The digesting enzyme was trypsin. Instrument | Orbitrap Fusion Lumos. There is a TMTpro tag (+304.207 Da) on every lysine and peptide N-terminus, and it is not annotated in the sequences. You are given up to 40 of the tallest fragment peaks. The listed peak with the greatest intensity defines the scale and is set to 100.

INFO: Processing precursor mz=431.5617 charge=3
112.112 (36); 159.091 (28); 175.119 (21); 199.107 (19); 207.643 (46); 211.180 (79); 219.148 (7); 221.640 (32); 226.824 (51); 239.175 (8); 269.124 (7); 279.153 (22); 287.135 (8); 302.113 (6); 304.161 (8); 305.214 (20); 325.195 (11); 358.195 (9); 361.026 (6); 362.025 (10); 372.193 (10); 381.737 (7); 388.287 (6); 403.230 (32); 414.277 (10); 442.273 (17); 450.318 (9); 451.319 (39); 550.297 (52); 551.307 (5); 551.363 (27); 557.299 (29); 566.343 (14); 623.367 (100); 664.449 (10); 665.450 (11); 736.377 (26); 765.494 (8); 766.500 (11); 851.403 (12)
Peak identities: y1 +R at 175.119 | y2 +E at 304.161 | y3 +V at 403.230 | y4 +F at 550.297 | y5 +W at 736.377 | y6 +D at 851.403 | b1 +H at 442.273 | b1++ at 221.640 | b2 +D at 557.299 | b2++ at 279.153 | b3++ +W at 372.193 | y2-NH3 at 287.135 | a1 at 414.277 | Imm-W at 159.091 | intact tag at 305.214
Best hit: HDWFVER
Reliability: high
Modified residues: only the fixed ones
Chemical formula: C54[13C]7H86N14[15N]2O15
Calculated mass: 1291.6634 Da
Backbone bonds with an ion: 6 of 6
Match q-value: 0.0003
Observed mass: 1291.663 Da